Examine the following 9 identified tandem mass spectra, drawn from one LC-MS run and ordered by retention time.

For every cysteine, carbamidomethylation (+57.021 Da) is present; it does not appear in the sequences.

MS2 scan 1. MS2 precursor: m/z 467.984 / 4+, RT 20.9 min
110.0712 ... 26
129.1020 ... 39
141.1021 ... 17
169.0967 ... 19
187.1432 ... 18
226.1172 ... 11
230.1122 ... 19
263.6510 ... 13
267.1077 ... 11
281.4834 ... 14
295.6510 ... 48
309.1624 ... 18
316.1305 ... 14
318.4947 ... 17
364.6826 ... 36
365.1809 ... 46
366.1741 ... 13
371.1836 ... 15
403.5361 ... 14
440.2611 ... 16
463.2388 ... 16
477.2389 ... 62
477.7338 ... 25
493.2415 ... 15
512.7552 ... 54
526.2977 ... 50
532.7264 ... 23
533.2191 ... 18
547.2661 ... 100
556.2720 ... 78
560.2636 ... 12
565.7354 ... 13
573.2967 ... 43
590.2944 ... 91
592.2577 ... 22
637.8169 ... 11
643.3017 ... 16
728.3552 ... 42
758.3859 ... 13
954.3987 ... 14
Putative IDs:
  HEARPHPQASPAPAM(ox)QK (99%)
Peak labels: y4 (493.2415), y5 (590.2944), y5²⁺ (295.6510), y7 (758.3859), b2 (267.1077), b6 (728.3552), b6²⁺ (364.6826), b8²⁺ (477.2389), b8³⁺ (318.4947), b9²⁺ (512.7552), b10²⁺ (556.2720), b10³⁺ (371.1836), b11³⁺ (403.5361), y1-H2O (129.1020), y5-CH4SO (526.2977), y5-CH4SO²⁺ (263.6510), b10-H2O²⁺ (547.2661), int PA-CO (141.1021), int PA (169.0967), int PQ (226.1172), int PAM(ox) (316.1305), Imm-H (110.0712), b8²⁺ iso1 (477.7338)

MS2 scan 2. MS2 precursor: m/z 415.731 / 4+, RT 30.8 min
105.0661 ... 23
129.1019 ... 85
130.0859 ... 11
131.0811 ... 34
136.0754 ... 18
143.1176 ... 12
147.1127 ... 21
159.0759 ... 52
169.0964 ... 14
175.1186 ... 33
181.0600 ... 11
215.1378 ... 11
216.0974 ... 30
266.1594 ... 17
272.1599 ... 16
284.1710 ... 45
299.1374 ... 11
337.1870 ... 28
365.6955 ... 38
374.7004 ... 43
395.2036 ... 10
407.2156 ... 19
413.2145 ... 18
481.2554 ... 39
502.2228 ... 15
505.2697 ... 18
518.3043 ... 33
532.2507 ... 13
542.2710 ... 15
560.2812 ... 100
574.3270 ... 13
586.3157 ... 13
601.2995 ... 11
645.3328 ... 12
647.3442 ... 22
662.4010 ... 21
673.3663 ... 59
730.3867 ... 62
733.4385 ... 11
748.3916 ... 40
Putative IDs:
  SQLKEIGGVTESQKR (99%)
Peak labels: y1 (175.1186), y4 (518.3043), y5 (647.3442), y6 (748.3916), y6²⁺ (374.7004), y9²⁺ (481.2554), b2 (216.0974), b5 (586.3157), y6-H2O (730.3867), y6-H2O²⁺ (365.6955)

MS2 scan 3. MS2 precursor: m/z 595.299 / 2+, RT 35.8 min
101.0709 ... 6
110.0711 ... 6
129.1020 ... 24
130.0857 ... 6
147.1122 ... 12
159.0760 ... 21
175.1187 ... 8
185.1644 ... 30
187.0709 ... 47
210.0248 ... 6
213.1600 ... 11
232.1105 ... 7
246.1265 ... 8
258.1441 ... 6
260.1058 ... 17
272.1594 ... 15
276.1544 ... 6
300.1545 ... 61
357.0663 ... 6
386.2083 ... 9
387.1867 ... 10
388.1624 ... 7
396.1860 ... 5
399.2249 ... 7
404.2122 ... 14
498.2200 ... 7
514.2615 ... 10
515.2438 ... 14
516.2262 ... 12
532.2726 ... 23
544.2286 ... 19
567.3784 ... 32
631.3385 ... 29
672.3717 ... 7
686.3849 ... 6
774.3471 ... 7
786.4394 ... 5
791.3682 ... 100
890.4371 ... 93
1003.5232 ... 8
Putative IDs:
  DAIVCVQQEK (99%)
Peak labels: y1 (147.1122), y2 (276.1544), y3 (404.2122), y4 (532.2726), y5 (631.3385), y6 (791.3682), y6²⁺ (396.1860), y7 (890.4371), y8 (1003.5232), b2 (187.0709), b3 (300.1545), b4 (399.2249), y1-H2O (129.1020), y1-NH3 (130.0857), y2-H2O (258.1441), y3-H2O (386.2083), y3-NH3 (387.1867), y4-H2O (514.2615), y4-NH3 (515.2438), y6-NH3 (774.3471), a2 (159.0760), a3 (272.1594), int IV-CO (185.1644), int IV (213.1600), int VC-CO (232.1105), int VC (260.1058), int CVQ (388.1624), int CVQQ (516.2262), Imm-Q (101.0709)

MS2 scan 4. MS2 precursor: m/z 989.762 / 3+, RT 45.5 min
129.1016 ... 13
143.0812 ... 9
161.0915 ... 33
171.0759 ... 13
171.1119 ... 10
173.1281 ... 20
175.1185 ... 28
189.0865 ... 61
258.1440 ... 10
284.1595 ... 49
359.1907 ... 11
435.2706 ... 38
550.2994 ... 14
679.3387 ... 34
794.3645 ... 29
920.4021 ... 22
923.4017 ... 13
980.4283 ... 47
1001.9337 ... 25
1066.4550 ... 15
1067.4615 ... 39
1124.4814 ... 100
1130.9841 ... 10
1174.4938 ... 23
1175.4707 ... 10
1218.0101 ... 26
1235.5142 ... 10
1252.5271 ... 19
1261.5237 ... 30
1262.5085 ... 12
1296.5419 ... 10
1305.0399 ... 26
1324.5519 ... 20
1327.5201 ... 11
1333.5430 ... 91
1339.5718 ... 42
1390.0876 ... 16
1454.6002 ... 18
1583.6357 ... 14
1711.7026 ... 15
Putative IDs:
  TSIGSSSSEEYKQEDSQGSGEDEDFIR (99%)
Peak labels: y1 (175.1185), y3 (435.2706), y4 (550.2994), y5 (679.3387), y6 (794.3645), y7 (923.4017), y8 (980.4283), y9 (1067.4615), y10 (1124.4814), y12 (1339.5718), y13 (1454.6002), y14 (1583.6357), y15 (1711.7026), y16²⁺ (920.4021), y17²⁺ (1001.9337), y18²⁺ (1066.4550), y19²⁺ (1130.9841), y20²⁺ (1174.4938), y21²⁺ (1218.0101), y22²⁺ (1261.5237), y23²⁺ (1305.0399), y24²⁺ (1333.5430), y25²⁺ (1390.0876), b2 (189.0865), b4 (359.1907), y11-NH3 (1235.5142), y24-H2O²⁺ (1324.5519), b2-H2O (171.0759), b3-H2O (284.1595), a2 (161.0915), int IG (171.1119), int SIG (258.1440)

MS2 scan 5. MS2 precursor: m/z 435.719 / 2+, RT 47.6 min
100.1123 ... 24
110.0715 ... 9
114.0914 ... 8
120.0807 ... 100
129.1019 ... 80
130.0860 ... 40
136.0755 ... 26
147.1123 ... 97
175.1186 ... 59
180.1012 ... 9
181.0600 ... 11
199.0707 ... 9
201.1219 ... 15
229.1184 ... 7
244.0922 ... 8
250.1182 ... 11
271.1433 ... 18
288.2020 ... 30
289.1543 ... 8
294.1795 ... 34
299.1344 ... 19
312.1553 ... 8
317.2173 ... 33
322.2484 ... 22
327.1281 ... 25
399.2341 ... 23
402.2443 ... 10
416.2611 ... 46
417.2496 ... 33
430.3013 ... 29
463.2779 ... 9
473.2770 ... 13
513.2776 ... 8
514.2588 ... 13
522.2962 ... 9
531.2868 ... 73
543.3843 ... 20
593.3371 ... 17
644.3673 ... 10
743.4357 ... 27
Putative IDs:
  (pyro)-QDLDQLR (99%)
Peak labels: y1 (175.1186), y2 (288.2020), y3 (416.2611), y4 (531.2868), y5 (644.3673), y3-NH3 (399.2341), y4-H2O (513.2776), y4-NH3 (514.2588), a2 (199.0707), a3 (312.1553)

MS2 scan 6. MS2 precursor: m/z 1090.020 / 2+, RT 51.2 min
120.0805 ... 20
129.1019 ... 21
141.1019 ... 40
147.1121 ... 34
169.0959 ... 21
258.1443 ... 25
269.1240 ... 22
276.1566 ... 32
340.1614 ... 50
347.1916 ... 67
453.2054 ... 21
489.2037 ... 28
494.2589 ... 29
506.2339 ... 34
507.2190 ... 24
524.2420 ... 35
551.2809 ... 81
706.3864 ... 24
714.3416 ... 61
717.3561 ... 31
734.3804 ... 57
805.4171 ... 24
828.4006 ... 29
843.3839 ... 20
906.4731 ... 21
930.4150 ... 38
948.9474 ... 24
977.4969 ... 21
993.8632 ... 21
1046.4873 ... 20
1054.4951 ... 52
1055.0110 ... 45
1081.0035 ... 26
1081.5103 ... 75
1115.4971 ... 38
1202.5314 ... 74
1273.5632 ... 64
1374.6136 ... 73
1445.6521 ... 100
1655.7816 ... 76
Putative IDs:
  APNGPSPIATASGQSEYGFAEK (99%)
Peak labels: y1 (147.1121), y2 (276.1566), y3 (347.1916), y4 (494.2589), y5 (551.2809), y6 (714.3416), y7 (843.3839), y8 (930.4150), y10 (1115.4971), y11 (1202.5314), y12 (1273.5632), y13 (1374.6136), y14 (1445.6521), y16 (1655.7816), y16²⁺ (828.4006), y19²⁺ (948.9474), y21²⁺ (1054.4951), b2 (169.0959), b4 (340.1614), b6 (524.2420), b8 (734.3804), b9 (805.4171), b10 (906.4731), b11 (977.4969), y1-H2O (129.1019), y2-H2O (258.1443), b6-H2O (506.2339), b6-NH3 (507.2190), b8-NH3 (717.3561), a2 (141.1019), a8 (706.3864), precursor-H2O²⁺ (1081.0035), precursor-NH3²⁺ (1081.5103), int PNG (269.1240), int PNGPS (453.2054), Imm-F (120.0805), y21²⁺ iso1 (1055.0110)

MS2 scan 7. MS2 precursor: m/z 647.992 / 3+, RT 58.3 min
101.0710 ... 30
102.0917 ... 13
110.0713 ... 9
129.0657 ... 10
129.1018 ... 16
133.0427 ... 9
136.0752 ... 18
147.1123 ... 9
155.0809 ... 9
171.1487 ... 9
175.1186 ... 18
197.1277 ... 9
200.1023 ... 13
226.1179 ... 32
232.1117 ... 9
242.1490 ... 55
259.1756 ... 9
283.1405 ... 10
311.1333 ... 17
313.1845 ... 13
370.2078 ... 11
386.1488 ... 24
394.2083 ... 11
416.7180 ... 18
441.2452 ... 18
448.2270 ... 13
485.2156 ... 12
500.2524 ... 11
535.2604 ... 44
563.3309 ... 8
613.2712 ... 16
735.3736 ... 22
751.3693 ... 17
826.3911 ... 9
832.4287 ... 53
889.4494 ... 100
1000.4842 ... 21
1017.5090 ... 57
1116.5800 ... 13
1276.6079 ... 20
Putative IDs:
  GALQAPQCVQGPSLSSWR (99%)
Peak labels: y1 (175.1186), y3 (448.2270), y4 (535.2604), y6 (735.3736), y7 (832.4287), y7²⁺ (416.7180), y8 (889.4494), y9 (1017.5090), y10 (1116.5800), y11 (1276.6079), y13²⁺ (751.3693), b2 (129.0657), b3 (242.1490), b4 (370.2078), b5 (441.2452), b8 (826.3911), y9-NH3 (1000.4842), y9-H2O²⁺ (500.2524), a2 (101.0710), int GP (155.0809), int QA (200.1023), int PQ (226.1179), int QGP (283.1405), int ALQ (313.1845), int PQC (386.1488), int PQCV (485.2156), int PQCVQ (613.2712), Imm-C(cam) (133.0427)

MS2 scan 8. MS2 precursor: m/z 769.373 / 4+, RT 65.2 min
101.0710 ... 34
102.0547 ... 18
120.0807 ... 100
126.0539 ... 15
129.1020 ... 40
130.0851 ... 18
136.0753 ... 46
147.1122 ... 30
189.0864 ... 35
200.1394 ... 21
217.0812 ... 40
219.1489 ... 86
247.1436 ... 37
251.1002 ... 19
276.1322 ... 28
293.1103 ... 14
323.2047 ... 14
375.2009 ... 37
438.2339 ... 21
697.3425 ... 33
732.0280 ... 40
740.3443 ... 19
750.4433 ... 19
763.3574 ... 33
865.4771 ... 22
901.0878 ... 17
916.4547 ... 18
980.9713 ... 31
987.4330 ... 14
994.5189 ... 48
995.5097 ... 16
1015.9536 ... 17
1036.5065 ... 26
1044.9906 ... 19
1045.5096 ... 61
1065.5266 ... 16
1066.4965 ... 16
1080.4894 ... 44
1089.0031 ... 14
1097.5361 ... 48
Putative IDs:
  VFQVDYEPPKM(ox)VSSEDNVEDALKGFSK (90%)
Peak labels: y1 (147.1122), y4 (438.2339), y7 (750.4433), y8 (865.4771), y9 (994.5189), y20²⁺ (1097.5361), y20³⁺ (732.0280), b2 (247.1436), b3 (375.2009), y1-H2O (129.1020), y1-NH3 (130.0851), y20-CH4SO²⁺ (1065.5266), a2 (219.1489), int SE-CO (189.0864), int SE (217.0812), int FQ (276.1322), int YE (293.1103), int PPK (323.2047), Imm-Q (101.0710), Imm-E (102.0547), Imm-F (120.0807), Imm-Y (136.0753), y9 iso1 (995.5097)

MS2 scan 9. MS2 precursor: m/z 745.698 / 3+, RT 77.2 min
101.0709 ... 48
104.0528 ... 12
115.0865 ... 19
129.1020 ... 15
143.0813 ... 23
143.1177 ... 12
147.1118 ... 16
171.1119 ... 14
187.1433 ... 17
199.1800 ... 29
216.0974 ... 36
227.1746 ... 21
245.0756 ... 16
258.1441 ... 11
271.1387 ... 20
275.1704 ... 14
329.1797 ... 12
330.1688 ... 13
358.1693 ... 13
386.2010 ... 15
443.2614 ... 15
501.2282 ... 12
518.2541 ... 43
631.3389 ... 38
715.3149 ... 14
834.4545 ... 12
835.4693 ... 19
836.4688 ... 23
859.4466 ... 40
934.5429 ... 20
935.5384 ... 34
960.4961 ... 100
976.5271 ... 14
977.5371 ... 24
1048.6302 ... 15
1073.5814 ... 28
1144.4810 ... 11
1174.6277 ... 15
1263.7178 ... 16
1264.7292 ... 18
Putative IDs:
  AAQSLDEMSQTITDLLNEQK (99%)
Peak labels: y1 (147.1118), y2 (275.1704), y4 (518.2541), y5 (631.3389), y7 (859.4466), y8 (960.4961), y9 (1073.5814), y10 (1174.6277), b2 (143.0813), b3 (271.1387), b4 (358.1693), b7 (715.3149), y1-H2O (129.1020), y2-NH3 (258.1441), y3-H2O (386.2010), y4-NH3 (501.2282), b11-H2O (1144.4810), a2 (115.0865), int LL-CO (199.1800), int QS (216.0974), int LL (227.1746), int DE (245.0756), int QSL (329.1797), int ITD (330.1688), Imm-Q (101.0709), Imm-M (104.0528)

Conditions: The study's record names Mus musculus and Rattus norvegicus. Sample details: material: brain plasma membrane-enriched fraction; genotype: TRPC1 knockout; treatment: affinity purification with anti-TRPC1 antibodies (1A+1B); extract: solubilised in ComplexioLyte CL-91. Proteins were subjected to digestion with trypsin.